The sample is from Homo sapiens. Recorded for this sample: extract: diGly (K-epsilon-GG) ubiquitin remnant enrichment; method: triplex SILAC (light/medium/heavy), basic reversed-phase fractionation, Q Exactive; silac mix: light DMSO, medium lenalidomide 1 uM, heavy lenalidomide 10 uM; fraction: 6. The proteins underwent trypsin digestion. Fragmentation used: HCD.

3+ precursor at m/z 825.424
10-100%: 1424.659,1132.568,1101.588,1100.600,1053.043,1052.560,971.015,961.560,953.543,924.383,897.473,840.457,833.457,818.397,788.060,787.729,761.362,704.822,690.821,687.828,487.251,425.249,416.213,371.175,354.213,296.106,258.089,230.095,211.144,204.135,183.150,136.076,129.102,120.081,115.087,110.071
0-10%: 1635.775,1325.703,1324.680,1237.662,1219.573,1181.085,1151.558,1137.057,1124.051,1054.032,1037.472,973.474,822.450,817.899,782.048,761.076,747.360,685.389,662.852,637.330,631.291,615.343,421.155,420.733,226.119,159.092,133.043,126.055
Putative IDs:
#1 LPC(cam)YFENLLSHFLPQKAPDGK - 0.99
Molecular formula: C115H172N28O31S
Theoretical neutral mass: 2473.2464 Da
Matched intensity: 81%
Bond coverage: 16 of 20
Order not shown by the fragments: E6-N7, P14-Q15, P18-D19, G20-K21
Assignments: 204.14 = y2 +GK; 416.21 = y4 +PD; 487.25 = y5 +A; 615.34 = y6 +K; 840.46 = y8 +PQ; 420.73 = y8++; 953.54 = y9 +L; 1100.60 = y10 +F; 1237.66 = y11 +H; 1324.68 = y12 +S; 662.85 = y12++; 897.47 = y16++; 971.02 = y17++ +F; 1052.56 = y18++ +Y; 1132.57 = y19++ +C(cam); 1181.09 = y20++ +P; 787.73 = y20+++; 211.14 = b2 +LP; 371.18 = b3 +C(cam); 924.38 = b7; 1037.47 = b8 +L; 687.83 = b11++ +LSH; 761.36 = b12++ +F; 817.90 = b13++ +L; 129.10 = y1-H2O; 822.45 = y8-H2O; 1124.05 = y19-NH3++; 1219.57 = b10-H2O; 183.15 = a2; 226.12 = internal PQ; 230.10 = internal PC(cam)-CO; 258.09 = internal PC(cam); 354.21 = internal PQK; 421.16 = internal PC(cam)Y; 425.25 = internal PQKA; 637.33 = internal PQKAPD; 110.07 = imm H; 120.08 = imm F; 133.04 = imm C(cam); 136.08 = imm Y; 788.06 = y20+++ isotope